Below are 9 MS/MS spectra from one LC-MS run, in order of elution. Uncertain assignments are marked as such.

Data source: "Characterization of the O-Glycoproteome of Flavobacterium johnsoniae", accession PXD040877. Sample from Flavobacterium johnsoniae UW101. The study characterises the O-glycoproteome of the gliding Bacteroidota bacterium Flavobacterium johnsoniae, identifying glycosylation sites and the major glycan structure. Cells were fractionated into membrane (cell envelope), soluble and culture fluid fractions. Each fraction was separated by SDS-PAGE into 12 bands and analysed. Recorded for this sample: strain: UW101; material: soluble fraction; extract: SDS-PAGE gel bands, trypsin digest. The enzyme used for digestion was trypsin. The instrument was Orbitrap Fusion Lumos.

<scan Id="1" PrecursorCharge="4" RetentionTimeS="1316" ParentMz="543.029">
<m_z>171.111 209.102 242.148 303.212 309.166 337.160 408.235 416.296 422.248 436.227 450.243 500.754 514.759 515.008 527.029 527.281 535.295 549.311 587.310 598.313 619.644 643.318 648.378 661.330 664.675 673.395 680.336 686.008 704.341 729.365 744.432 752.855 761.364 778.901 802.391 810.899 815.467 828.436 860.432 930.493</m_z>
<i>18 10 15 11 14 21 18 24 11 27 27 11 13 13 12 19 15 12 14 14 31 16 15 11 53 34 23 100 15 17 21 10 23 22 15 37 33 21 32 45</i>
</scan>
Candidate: unidentified
Precursor neutral mass: 2168.087 Da

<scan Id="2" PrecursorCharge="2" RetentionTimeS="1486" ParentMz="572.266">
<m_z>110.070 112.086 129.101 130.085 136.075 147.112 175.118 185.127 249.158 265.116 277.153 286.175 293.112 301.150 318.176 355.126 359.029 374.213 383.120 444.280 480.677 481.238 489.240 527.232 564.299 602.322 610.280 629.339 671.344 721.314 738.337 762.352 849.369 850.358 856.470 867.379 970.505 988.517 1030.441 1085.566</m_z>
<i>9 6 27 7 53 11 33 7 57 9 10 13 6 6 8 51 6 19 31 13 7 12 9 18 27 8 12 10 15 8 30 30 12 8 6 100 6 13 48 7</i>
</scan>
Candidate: IYEQEYE[Methyl]R
Estimated confidence: 0.90
Theoretical neutral mass: 1142.5244 Da | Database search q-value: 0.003 | Protein match: DNA gyrase subunit B (gyrB, A5FHP2) | Precursor neutral mass: 1142.517 Da | Stretches of unproven order: none
Assigned peaks:
y1	175.118
y2	318.176
y3	481.238
y4	610.280
y5	738.337
y6	867.379
y7	1030.441
b2	277.153
y2-17	301.150
y5-17	721.314
y6-18	849.369
y6-17	850.358
a2	249.158
YE-28 internal	265.116
YE internal	293.112
imm R-17	112.086
imm Y	136.075

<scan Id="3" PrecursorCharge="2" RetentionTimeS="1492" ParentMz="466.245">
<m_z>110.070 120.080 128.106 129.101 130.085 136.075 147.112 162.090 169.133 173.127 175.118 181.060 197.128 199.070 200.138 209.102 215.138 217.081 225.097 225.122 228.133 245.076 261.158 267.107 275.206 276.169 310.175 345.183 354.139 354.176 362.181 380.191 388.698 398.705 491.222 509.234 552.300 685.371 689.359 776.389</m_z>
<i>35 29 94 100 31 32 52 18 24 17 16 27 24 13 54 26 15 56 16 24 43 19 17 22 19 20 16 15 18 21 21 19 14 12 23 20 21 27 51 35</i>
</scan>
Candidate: [Acetyl]-LSHELYK
Estimated confidence: 0.85
Theoretical neutral mass: 930.4811 Da | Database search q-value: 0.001 | Protein match: Serine O-acetyltransferase (Fjoh_2505, A5FGY4) | Precursor neutral mass: 930.475 Da | Stretches of unproven order: none
Assigned peaks:
y1	147.112
y2	310.175
y4	552.300
y5	689.359
y5^2+	345.183
y6	776.389
y6^2+	388.698
b3	380.191
b4	509.234
y1-18	129.101
y1-17	130.085
b2-18	225.122
b3-18	362.181
b4-18	491.222
a1	128.106
a2	215.138
SH internal	225.097
HE internal	267.107
SHE internal	354.139
imm H	110.070
imm Y	136.075

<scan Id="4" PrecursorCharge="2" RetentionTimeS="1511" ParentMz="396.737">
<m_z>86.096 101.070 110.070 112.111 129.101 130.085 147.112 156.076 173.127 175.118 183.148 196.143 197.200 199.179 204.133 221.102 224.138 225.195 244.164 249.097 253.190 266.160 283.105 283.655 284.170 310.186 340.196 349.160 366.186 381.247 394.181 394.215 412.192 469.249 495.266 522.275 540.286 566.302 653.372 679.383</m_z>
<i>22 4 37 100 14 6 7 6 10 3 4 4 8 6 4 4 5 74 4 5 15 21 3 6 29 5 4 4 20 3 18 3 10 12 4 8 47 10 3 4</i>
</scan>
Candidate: [Delta:H(2)C(2)]-ILAGQHK
Estimated confidence: 0.60
Precursor neutral mass: 791.459 Da
Assigned peaks:
y1	147.112
y2	284.170
y4	469.249
y5	540.286
y6	653.372
b2	253.190
b4	381.247
y1-18	129.101
y1-17	130.085
y2-18	266.160
a1	112.111
a2	225.195
AGQH internal	394.181
imm L/I	86.096
imm Q	101.070
imm H	110.070

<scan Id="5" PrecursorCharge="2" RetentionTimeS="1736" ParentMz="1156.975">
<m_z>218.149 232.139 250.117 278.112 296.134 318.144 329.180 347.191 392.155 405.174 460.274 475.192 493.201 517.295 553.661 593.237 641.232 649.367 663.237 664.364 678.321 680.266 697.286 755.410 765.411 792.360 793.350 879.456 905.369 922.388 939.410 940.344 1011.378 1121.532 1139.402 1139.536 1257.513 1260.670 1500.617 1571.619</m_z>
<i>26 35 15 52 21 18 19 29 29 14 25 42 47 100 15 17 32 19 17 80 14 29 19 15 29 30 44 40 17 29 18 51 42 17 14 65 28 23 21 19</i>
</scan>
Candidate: M[Oxidation]AVSHAEAGADFVAPSDM[Dioxidation]MDGR
Estimated confidence: 0.20
Runners-up: M[Oxidation]AVSHAEAGADFVAPSDMM[Dioxidation]DGR, 0.20
Precursor neutral mass: 2311.935 Da
Assigned peaks under the best match:
y2	232.139
y5	641.232
y8	940.344
y9	1011.378
y11	1257.513
y14	1500.617
y15	1571.619
b3	318.144
b4	405.174
b12-18^2+	593.237
SHA internal	296.134

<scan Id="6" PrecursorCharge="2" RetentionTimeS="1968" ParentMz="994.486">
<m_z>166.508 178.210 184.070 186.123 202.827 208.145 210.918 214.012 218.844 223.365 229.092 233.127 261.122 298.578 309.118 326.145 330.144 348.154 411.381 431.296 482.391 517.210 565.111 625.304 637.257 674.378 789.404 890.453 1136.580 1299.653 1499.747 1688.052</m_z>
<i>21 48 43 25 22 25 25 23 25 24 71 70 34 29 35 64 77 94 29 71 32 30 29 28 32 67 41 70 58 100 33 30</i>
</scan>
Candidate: NNPYSIYFVTDQN[Deamidated]GKVK
Estimated confidence: 0.98
Theoretical neutral mass: 1986.9687 Da | Protein match: TonB-dependent receptor, plug (Fjoh_1438, A5FJZ8) | Precursor neutral mass: 1986.957 Da | Stretches of unproven order: S5-I6, F8-V9, Q12-N13, G14-K17
Assigned peaks:
y4	431.296
y6	674.378
y7	789.404
y8	890.453
y10	1136.580
y11	1299.653
y13	1499.747
b2	229.092
b3	326.145
b3-17	309.118
GK internal	186.123
PY-28 internal	233.127
PY internal	261.122
PYS-18 internal	330.144
PYS internal	348.154

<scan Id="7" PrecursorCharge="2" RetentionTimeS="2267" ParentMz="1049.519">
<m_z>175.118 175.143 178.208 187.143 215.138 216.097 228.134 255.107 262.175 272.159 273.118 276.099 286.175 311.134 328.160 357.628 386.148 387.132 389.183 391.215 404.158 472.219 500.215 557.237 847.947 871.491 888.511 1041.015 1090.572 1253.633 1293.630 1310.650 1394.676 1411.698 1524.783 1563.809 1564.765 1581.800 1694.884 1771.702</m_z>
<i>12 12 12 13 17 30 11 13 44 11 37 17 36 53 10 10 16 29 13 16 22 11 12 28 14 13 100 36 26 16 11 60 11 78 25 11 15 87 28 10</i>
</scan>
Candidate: no confident match
Precursor neutral mass: 2097.023 Da

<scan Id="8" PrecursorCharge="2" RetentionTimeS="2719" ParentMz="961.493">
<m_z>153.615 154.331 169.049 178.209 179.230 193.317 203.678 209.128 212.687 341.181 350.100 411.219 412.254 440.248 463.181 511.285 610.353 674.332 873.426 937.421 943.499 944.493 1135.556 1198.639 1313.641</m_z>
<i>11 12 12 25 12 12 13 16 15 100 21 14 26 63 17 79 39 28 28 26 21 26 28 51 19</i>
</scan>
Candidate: [Acetyl]-LAGGVAVLYVGAASEVEM[Oxidation]K
Estimated confidence: 0.40
Precursor neutral mass: 1920.971 Da
Assigned peaks:
y9	937.421
b4	341.181
b5	440.248
b6	511.285
b7	610.353
y6-64	674.332
y9-64	873.426
y11-64	1135.556
b2-18	209.128
a5	412.254

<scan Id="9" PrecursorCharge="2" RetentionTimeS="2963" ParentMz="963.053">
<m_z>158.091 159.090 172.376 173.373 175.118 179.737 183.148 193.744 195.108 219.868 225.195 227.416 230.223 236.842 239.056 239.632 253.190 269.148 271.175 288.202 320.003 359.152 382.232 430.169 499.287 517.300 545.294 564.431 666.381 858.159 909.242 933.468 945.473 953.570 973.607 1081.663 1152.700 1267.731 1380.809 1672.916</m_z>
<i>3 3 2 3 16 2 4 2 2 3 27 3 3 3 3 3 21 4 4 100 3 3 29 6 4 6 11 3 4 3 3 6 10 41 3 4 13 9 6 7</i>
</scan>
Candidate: [Delta:H(2)C(2)]-LLEYLDAKPILNLDLR
Estimated confidence: 0.85
Theoretical neutral mass: 1924.1033 Da | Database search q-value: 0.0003 | Protein match: Nicotinate-nucleotide--dimethylbenzimidazole phosphoribosyltransferase (cobT, A5FNU1) | Precursor neutral mass: 1924.091 Da | Stretches of unproven order: L1-L2, P9-D14
Assigned peaks:
y1	175.118
y2	288.202
y8	953.570
y9	1081.663
y10	1152.700
y11	1267.731
y12	1380.809
y14	1672.916
b2	253.190
b3	382.232
b4	545.294
y1-17	158.091
y2-17	271.175
y4-17	499.287
a2	225.195
a4	517.300
PILNLD internal	666.381